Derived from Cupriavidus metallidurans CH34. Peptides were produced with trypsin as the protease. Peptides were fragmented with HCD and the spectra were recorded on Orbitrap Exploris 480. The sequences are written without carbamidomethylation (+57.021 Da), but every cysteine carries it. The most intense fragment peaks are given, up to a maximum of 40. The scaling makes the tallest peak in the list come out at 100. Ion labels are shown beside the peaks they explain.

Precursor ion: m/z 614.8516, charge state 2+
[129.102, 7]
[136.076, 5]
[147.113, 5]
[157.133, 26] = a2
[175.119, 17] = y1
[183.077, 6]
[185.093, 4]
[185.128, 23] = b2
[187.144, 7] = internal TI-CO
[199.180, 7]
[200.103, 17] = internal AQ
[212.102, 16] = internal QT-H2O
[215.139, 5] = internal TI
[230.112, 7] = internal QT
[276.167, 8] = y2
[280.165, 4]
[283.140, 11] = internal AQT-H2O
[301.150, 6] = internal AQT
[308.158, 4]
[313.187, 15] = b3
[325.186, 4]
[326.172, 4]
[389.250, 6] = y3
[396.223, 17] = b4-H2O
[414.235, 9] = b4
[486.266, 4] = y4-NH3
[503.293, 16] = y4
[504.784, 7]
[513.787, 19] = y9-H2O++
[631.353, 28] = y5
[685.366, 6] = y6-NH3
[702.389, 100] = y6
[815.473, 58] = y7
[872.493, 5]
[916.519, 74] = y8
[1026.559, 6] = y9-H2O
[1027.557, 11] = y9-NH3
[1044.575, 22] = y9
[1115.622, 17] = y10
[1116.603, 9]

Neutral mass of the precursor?
Evaluating 2 × (m/z − 1.00728) gives 1227.689 Da.

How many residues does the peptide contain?
Residue count: 11.

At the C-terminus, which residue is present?
Arginine, R.

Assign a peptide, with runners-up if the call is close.
IAQTIAQNLTR - 99%